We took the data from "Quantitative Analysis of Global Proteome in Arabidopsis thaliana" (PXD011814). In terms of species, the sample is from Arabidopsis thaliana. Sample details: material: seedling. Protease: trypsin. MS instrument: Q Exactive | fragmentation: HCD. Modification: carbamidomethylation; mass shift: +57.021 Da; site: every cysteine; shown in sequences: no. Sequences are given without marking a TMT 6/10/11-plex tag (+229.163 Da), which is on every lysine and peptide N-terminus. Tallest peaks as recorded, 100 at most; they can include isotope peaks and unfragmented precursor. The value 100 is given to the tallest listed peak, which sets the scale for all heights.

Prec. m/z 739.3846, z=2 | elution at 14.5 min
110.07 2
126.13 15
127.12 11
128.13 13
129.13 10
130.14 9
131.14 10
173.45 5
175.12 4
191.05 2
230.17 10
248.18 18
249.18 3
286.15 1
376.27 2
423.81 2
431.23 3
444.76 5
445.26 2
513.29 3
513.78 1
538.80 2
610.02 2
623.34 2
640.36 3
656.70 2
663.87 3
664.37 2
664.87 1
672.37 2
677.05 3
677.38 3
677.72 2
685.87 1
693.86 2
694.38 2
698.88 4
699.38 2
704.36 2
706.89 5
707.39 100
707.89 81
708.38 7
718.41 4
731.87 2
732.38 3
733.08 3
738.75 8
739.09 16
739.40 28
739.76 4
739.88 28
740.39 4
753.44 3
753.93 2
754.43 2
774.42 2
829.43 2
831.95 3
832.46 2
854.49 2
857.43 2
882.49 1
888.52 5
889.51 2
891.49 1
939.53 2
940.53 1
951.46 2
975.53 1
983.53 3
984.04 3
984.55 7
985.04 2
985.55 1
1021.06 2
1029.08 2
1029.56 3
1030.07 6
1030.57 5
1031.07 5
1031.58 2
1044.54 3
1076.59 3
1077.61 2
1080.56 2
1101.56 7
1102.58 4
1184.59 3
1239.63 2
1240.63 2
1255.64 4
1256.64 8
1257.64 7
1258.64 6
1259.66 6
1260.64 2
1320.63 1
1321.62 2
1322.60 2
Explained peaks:
175.12: y1
431.23: y3
1044.54: y9
1101.56: y10
704.36: b5
286.15: y2-NH3
640.36: b5-CH4SO
854.49: b7-CH4SO
983.53: b8-CH4SO
707.39: precursor-CH4SO^2
230.17: cleaved tag
126.13: reporter ion
127.12: reporter ion
128.13: reporter ion
129.13: reporter ion
130.14: reporter ion
131.14: reporter ion
707.89: precursor-CH4SO^2 M+1
Potential peptides:
* M(ox)GGNVITEQQR - highly likely, 90%
Precursor error: -0.8 ppm
Share of listed intensity explained: 47%
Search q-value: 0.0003
Protein's organism: Arabidopsis thaliana
Neutral mass: 1476.755 Da
Residues the ladder does not order: G3-V5, I6-E8